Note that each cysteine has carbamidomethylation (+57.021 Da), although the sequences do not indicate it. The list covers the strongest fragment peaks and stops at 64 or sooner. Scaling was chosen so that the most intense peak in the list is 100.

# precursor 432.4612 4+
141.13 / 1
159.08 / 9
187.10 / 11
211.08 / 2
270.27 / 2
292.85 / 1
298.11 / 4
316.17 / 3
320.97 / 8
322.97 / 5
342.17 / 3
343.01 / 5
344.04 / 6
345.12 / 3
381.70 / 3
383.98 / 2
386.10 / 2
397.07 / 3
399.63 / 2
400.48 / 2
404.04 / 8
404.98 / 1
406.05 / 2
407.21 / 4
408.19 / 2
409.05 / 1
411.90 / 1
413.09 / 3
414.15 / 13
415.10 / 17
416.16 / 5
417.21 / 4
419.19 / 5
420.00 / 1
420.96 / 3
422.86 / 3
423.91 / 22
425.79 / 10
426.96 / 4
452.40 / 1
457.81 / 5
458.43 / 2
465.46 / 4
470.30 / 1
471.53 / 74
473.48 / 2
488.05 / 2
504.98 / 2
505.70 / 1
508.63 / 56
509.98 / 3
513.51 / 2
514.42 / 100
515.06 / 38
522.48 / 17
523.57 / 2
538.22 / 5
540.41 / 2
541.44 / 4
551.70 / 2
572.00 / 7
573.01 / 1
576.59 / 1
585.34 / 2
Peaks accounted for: 159.08 is a2+, 187.10 is b2+, 298.11 is b3-H2O+, 316.17 is b3+, 413.09 is b4-H2O+, 414.15 is y11+++ or b4-NH3+, 457.81 is y8++, 471.53 is y13+++, 508.63 is b10++, 514.42 is y14+++, 522.48 is y9++
Peptide: DAEDGPVEDSKPKPSR
Match confidence: very high, 99%
Modified residues: none
Formula: C71H115N21O29
Cleavages seen: 5 of 15
Protein match: Troponin T, cardiac muscle (Tnnt2, P50753)
Position in protein: 65-80
Observed mass: 1725.816 Da

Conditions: Taxonomy: Rattus norvegicus. Experimental condition: material: neonatal rat cardiomyocytes, membrane protein fraction. Proteolysis: trypsin. Data acquired on Orbitrap Fusion Lumos. Fragment tolerance: 0.5 m/z.